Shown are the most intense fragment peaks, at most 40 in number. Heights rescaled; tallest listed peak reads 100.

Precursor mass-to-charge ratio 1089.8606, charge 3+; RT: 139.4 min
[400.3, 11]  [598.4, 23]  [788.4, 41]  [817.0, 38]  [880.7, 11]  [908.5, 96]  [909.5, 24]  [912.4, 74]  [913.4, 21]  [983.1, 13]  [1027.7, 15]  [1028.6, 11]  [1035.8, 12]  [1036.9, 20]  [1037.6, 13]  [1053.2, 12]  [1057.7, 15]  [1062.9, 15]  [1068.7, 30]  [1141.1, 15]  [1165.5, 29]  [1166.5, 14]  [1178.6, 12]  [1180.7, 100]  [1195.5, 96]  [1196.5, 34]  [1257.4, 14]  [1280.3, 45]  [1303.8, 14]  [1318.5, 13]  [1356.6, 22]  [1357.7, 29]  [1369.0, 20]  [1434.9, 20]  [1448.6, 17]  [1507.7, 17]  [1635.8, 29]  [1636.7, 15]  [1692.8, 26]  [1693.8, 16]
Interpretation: [TMT6plex]-GLP[Oxidation]GPP[Oxidation]GAP[Oxidation]GPQGFQGPPGEPGEPGGSGPMGPR (confidence 0.35)
Observed mass: 3266.560 Da
Identified fragments:
1180.7 y25++
1195.5 y13
908.5 b8
912.4 y10
788.4 y17++
817.0 y18++
1196.5 y13 isotope
1635.8 b15
1692.8 b16
909.5 b8 isotope
598.4 y13++
1356.6 b28++
913.4 y10 isotope
1036.9 b20++
1434.9 y31++
1507.7 b14
1693.8 b16 isotope
1636.7 b15 isotope
1303.8 b12
983.1 y21++
1318.5 b27-H2O++
1178.6 b23++ or y13-NH3
880.7 y19++
400.3 b2

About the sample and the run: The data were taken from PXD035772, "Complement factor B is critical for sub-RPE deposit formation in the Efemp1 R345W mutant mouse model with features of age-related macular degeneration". Species: Mus musculus. The protease used was trypsin. Fragmentation by CID; spectra measured on Orbitrap Fusion Lumos. Expect fragment mass errors of up to 0.5 m/z.